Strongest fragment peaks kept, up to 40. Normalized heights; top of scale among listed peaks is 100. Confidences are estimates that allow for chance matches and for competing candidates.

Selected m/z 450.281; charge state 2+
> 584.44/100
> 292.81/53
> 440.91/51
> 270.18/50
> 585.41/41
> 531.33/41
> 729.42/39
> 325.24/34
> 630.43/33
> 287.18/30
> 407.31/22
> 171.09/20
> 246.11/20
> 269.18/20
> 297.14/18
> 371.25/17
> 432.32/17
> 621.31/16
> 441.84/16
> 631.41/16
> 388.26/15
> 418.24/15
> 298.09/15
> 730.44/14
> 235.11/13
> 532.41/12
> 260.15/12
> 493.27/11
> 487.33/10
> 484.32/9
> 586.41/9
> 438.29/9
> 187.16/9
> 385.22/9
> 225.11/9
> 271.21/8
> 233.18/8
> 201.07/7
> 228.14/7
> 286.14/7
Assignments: 246.11: y2+, 418.24: y4+, 531.33: y5+, 630.43: y6+, 729.42: y7+, 171.09: b2+, 270.18: b3+, 228.14: y2-H2O+, 532.41: y5+ 13C, 631.41: y6+ 13C, 730.44: y7+ 13C
Match: GIVVIGDVK
Confidence: 0.99
Next best: none in contention
Mods: none
Formula: C41H74N10O12
Calculated monoisotopic mass: 898.5488 Da
Share of listed intensity explained: 31%
Bond coverage: 5 of 8
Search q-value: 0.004
Neutral mass: 898.547 Da
Order not shown by the fragments: G1-I2, G6-D7, V8-K9

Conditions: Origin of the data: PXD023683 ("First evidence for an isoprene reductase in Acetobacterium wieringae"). Sample details: organism: enrichment culture (Acetobacterium wieringae and Comamonas sp.); material: cells; medium: H2/bicarbonate minimal medium; treatment: isoprene; time: 10 days. Cleavage enzyme: trypsin. Run on Orbitrap Fusion Lumos, fragmented with HCD. Expect fragment mass errors of up to 0.5 m/z.